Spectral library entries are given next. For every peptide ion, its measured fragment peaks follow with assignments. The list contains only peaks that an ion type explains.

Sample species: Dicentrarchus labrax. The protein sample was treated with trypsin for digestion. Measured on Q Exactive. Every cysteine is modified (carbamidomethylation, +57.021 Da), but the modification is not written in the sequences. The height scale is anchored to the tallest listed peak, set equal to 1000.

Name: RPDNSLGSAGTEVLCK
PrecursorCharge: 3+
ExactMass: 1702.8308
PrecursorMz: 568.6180
mzs: [129.102, 130.086, 131.081, 133.043, 147.113, 159.076, 254.160, 289.133, 307.143, 420.227, 483.230, 519.297, 542.267, 552.252, 570.263, 648.338, 655.352, 683.348, 740.368, 749.385, 788.396, 806.408, 809.390, 827.405, 877.443, 955.458, 1003.492, 1021.496]
intensities: [173, 117, 166, 129, 178, 167, 95, 116, 656, 333, 197, 305, 239, 384, 1000, 201, 137, 362, 468, 148, 235, 599, 418, 274, 136, 90, 138, 174]
ion: ["y1-H2O", "y1-NH3", "SA-CO internal", "C(cam) immonium", "y1", "SA internal", "b2", "y2-H2O", "y2", "y3", "b4", "y4", "a5", "b5-H2O", "b5", "y5", "a6", "b6", "b7", "y6", "y7-H2O", "y7", "b8-H2O", "b8", "y8", "b10", "y10-H2O", "y10"]
Probability: 99%

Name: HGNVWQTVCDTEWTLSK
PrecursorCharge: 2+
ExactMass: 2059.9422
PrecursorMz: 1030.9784
mzs: [147.113, 159.092, 195.088, 234.145, 291.120, 309.131, 347.229, 380.204, 408.199, 448.276, 566.285, 594.277, 634.357, 722.336, 763.398, 805.374, 823.388, 864.445, 904.445, 922.452, 979.475, 1021.977, 1139.502, 1197.505, 1238.569, 1339.624, 1409.591, 1427.602, 1467.675, 1653.759, 1696.724]
intensities: [384, 590, 758, 729, 477, 482, 383, 417, 1000, 474, 163, 401, 316, 461, 150, 176, 185, 284, 169, 383, 128, 118, 375, 286, 246, 425, 119, 496, 274, 343, 146]
ion: ["y1", "W immonium", "b2", "y2", "b3-H2O", "b3", "y3", "a4", "b4", "y4", "a5", "b5", "y5", "b6", "y6", "b7-H2O", "b7", "y7", "b8-H2O", "b8", "y8", "precursor-H2O++", "y9", "b10", "y10", "y11", "b12-H2O", "b12", "y12", "y13", "b14-H2O"]
Probability: 99%